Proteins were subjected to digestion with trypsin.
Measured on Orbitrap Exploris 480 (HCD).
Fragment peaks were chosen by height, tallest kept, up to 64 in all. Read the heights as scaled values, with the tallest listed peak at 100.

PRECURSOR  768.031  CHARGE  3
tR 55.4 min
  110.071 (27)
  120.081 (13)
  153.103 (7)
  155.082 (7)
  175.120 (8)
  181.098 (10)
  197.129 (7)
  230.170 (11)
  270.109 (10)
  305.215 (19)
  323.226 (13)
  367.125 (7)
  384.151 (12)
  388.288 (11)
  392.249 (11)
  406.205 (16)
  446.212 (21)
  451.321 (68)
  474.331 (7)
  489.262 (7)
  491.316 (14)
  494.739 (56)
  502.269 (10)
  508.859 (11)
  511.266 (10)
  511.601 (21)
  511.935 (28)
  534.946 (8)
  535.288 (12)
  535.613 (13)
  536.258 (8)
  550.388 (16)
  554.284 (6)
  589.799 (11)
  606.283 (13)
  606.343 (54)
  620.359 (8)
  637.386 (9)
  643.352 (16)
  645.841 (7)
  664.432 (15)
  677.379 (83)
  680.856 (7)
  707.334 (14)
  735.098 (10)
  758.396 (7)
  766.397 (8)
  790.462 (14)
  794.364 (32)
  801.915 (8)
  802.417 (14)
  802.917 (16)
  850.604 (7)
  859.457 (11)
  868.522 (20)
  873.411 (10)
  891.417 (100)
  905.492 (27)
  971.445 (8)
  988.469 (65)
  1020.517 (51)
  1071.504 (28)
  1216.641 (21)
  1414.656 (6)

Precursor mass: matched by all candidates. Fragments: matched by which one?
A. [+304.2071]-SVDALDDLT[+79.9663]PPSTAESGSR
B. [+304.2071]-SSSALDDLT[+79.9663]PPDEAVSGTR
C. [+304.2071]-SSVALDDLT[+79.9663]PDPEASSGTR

Final answer: A, [+304.2071]-SVDALDDLT[+79.9663]PPSTAESGSR.

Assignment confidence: 99%
Fragment annotation: 891.417 y9, 677.379 b4, 988.469 y10, 494.739 y10++, 606.343 b3, 1020.517 b7, 794.364 y8, 1071.504 y11-H3PO4, 905.492 b6, 446.212 y9++, 1216.641 b9-H3PO4, 305.215 tag ion, 406.205 y4, 790.462 b5, 707.334 y7, 491.316 b2, 606.283 y6, 392.249 b1, 873.411 y9-H2O, 971.445 y10-NH3, 536.258 y11-H3PO4++, 175.120 y1, 1414.656 y14-H3PO4